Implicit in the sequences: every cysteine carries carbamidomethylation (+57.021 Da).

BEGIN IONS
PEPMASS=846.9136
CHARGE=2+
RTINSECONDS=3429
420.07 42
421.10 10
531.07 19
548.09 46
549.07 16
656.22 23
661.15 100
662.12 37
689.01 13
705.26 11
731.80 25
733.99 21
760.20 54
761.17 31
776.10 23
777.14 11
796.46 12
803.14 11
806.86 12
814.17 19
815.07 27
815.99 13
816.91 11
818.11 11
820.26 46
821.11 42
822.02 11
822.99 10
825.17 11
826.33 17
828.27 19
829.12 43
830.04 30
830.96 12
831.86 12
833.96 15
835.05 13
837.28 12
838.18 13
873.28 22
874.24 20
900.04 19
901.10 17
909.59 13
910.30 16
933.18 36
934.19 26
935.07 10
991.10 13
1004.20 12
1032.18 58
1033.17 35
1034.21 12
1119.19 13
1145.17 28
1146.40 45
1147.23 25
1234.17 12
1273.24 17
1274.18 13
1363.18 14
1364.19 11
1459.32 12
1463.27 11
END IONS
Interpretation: VMVEDDMLVIQGESK
Posterior probability: 99%
Next best: none
Bond coverage: 7 of 14; Measured neutral mass: 1691.813 Da
Matched peaks:
* 420.07 = y4
* 548.09 = y5
* 661.15 = y6
* 760.20 = y7
* 873.28 = y8
* 731.80 = y13++
* 689.01 = b6
* 820.26 = b7
* 933.18 = b8
* 1032.18 = b9
* 531.07 = y5-NH3
* 1004.20 = y9 or a9
* 421.10 = y4 isotope
* 549.07 = y5 isotope
* 662.12 = y6 isotope
* 761.17 = y7 isotope
* 934.19 = b8 isotope
* 1033.17 = b9 isotope

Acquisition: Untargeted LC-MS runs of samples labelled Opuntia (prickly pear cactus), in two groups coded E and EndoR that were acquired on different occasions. Proteolytic enzyme: trypsin. Fragmentation: CID. The fragment scans are low resolution (about ±0.5 m/z).